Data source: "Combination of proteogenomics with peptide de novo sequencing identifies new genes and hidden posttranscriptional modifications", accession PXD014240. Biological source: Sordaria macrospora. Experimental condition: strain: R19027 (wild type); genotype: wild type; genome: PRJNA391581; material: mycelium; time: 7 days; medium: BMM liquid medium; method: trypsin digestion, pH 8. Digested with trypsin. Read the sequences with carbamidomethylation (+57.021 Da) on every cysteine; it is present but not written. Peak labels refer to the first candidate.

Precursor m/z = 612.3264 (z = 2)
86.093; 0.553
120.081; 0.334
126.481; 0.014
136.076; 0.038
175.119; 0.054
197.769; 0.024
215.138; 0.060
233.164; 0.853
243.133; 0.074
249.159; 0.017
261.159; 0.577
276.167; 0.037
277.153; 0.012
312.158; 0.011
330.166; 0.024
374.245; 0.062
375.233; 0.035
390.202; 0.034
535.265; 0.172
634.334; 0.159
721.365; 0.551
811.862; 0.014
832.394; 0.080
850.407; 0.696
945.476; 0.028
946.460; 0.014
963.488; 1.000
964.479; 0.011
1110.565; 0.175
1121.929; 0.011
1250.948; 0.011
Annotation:
y1 +R: 175.119
y2 +T: 276.167
y3 +V: 375.233
y4 +C: 535.265
y5 +V: 634.334
y6 +S: 721.365
y7 +E: 850.407
y8 +L: 963.488
y9 +F: 1110.565
b2 +IF: 261.159
b3 +L: 374.245
y7-H2O: 832.394
y8-H2O: 945.476
y8-NH3: 946.460
a2: 233.164
internal LE-CO: 215.138
internal LE: 243.133
internal LES-H2O: 312.158
internal LES: 330.166
internal FLE: 390.202
imm. F: 120.081
Matches:
  IFLESVCVTR	99%
Modifications: only the fixed ones | Elemental formula: C54H90N14O16S | Calculated monoisotopic mass: 1222.6380 Da | Matched intensity: 88% | Cleavages seen: 9 of 9 | Protein match: CN hydrolase domain-containing protein (SMACR_00672, A0A8S8ZY78) | Taxon: Sordaria macrospora | Neutral mass: 1222.638 Da | Order taken from the database: none